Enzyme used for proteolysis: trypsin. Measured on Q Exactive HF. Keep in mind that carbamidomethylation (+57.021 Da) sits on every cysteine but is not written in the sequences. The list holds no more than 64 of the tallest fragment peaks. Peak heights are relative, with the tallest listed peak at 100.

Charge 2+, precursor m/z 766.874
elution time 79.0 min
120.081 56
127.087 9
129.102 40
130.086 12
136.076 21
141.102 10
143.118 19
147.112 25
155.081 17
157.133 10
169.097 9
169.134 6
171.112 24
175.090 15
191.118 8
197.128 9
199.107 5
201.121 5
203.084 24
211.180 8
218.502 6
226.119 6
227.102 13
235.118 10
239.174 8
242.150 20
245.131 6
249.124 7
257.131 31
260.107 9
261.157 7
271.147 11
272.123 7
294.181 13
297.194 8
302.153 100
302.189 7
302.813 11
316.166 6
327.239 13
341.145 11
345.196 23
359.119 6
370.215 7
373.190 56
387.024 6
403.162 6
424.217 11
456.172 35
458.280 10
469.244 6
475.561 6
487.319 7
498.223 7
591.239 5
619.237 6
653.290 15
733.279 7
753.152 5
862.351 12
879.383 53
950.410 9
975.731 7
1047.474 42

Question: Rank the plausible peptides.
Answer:
#1 GLMAIPAPENDYNK | 99%

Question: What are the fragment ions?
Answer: y1 147.112 | y2 261.157 | y3 424.217 | y5 653.290 | y7 879.383 | y8 950.410 | y9 1047.474 | b2 171.112 | b3 302.153 | b4 373.190 | y1-H2O 129.102 | y1-NH3 130.086 | y7-NH3 862.351 | a2 143.118 | a4 345.196 | internal PA-CO 141.102 | internal PA 169.097 | internal MA-CO 175.090 | internal PE-CO 199.107 | internal MA 203.084 | internal PE 227.102 | internal LM 245.131 | internal LMA 316.166 | internal PEN 341.145 | internal END 359.119 | internal PEND 456.172 | internal PENDY 619.237 | internal PENDYN 733.279 | immonium Y 136.076

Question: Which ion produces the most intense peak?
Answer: That's b3 at m/z 302.153, in other words the first 3 residues (GLM), charge 1+.